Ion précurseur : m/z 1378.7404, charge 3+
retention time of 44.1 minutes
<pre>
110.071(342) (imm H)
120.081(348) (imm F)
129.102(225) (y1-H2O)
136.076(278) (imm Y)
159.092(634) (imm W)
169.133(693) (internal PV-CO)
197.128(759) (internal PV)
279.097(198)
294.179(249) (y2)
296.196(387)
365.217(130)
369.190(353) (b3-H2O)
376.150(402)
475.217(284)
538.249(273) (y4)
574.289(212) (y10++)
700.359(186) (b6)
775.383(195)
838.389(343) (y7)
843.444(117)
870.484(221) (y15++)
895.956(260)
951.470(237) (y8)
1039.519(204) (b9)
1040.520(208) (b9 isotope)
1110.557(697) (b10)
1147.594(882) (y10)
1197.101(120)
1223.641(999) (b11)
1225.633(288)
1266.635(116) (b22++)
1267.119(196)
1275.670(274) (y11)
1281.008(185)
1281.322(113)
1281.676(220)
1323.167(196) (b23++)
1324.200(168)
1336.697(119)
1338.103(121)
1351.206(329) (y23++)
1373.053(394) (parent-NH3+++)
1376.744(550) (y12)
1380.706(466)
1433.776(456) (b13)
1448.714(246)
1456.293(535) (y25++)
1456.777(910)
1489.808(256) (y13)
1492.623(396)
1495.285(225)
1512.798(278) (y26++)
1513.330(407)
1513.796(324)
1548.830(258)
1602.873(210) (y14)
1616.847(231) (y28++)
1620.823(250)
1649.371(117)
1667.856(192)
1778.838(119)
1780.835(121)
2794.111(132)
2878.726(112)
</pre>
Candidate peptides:
* VTWLAETTHALPIPVIC[+57.0215]VTYEHLITKPVLGKDEDFK 0.90
PTMs: carbamidomethylation on C17; Intensity explained: 61%; Backbone bonds with an ion: 16 of 35; From protein: Bifunctional glutamate/proline--tRNA ligase (EPRS1, P07814); Protein positions: 607-642; Species: Homo sapiens; Stretches of unproven order: V1-E6, P12-I13, P14-E21, P27-V28, G30-D32, E33-D34, F35-K36

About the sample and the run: The sample was sourced from Homo sapiens. Experimental condition: run type: fraction series; strain: MHCC97H; material: cells; health: hepatocellular carcinoma; method: Q Exactive, data-dependent LC-MS/MS. Fragmentation | HCD.